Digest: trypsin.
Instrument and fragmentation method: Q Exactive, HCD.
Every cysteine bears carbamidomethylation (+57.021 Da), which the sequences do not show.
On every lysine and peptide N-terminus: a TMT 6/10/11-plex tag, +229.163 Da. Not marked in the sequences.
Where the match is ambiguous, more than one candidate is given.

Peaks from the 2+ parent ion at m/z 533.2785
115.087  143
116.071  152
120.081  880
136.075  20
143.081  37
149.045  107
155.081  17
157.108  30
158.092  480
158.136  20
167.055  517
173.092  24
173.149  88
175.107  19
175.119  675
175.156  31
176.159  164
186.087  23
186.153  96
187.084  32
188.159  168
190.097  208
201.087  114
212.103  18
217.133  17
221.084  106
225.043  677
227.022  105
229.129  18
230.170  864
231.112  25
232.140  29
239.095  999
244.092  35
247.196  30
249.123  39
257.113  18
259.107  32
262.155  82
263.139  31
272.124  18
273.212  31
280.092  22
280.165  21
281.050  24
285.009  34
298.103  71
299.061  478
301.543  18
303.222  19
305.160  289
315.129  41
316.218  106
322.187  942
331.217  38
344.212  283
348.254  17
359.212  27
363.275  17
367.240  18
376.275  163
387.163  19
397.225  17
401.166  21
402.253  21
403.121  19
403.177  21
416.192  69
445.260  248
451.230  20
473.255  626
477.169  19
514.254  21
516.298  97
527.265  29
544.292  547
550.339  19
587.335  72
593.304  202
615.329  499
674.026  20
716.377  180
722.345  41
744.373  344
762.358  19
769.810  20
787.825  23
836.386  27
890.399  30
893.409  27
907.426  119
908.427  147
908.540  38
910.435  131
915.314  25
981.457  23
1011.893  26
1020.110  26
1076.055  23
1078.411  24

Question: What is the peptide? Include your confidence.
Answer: NEAAEFR - high

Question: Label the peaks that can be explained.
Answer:
115.087 → AA-CO internal
120.081 → imm. F
143.081 → AA internal
157.108 → y1-H2O
158.092 → y1-NH3
173.092 → EA-CO internal
175.119 → y1
201.087 → EA internal
230.170 → intact tag
272.124 → EAA internal
305.160 → y2-NH3
316.218 → a1
322.187 → y2
344.212 → b1
401.166 → EAAE internal
445.260 → a2
451.230 → y3
473.255 → b2
516.298 → a3
527.265 → b3-NH3
544.292 → b3
587.335 → a4
593.304 → y5
615.329 → b4
716.377 → a5
722.345 → y6
744.373 → b5

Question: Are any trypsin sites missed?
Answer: The peptide contains none.

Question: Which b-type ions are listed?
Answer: b1, b2, b3, b4 and b5.

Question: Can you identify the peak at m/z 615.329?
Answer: The peak at m/z 615.329 comes from b4, that is, the first 4 residues (NEAA), charge 1+.

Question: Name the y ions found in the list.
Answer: y1, y2, y3, y5 and y6.